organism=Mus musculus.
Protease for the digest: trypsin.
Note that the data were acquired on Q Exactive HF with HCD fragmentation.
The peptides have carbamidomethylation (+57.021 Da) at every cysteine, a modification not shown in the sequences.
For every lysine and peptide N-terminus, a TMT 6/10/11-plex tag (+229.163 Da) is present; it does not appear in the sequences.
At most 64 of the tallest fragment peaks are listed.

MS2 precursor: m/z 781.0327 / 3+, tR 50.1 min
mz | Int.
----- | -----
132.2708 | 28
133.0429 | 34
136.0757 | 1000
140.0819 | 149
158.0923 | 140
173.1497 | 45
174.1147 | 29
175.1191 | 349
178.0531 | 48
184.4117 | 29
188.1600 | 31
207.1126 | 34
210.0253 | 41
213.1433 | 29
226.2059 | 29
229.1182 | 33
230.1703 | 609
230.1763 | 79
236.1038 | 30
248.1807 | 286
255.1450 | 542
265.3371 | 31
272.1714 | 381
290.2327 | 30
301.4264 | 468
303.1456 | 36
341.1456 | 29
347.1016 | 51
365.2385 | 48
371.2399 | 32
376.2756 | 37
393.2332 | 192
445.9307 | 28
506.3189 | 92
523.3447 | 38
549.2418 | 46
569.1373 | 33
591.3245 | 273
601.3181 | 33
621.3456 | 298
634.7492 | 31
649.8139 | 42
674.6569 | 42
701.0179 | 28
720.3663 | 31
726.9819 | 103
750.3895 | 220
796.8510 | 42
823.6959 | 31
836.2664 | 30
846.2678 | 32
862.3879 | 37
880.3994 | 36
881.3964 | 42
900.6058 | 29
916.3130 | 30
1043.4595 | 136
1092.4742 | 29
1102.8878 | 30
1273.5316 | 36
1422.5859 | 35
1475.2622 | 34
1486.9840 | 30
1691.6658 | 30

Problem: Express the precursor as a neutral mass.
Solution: Subtract 1.00728 from the m/z and multiply the result by 3: 2340.076 Da.

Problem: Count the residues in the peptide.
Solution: It has 16 residues.

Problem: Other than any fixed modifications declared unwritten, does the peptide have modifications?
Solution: No modification to report.

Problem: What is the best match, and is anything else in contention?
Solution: YIDEYRNDYCEGYVPR (99%)

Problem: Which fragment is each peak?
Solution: imm Y (136.0757), intact tag (230.1703), y2-17 (255.1450), y2 (272.1714), y1 (175.1191), b3 (621.3456), y5 (591.3245), b4 (750.3895), b1 (393.2332), y1-17 (158.0923), y8 (1043.4595), b2 (506.3189), int CEG (347.1016), a1 (365.2385), int YRND (549.2418), b8(2+) (649.8139), y7-18 (862.3879), y7 (880.3994), imm C(cam) (133.0429), int ID (229.1182), y3 (371.2399), y6 (720.3663)

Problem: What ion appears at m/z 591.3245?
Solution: Identity of m/z 591.3245: y5 - the last 5 residues (GYVPR), charge 1+.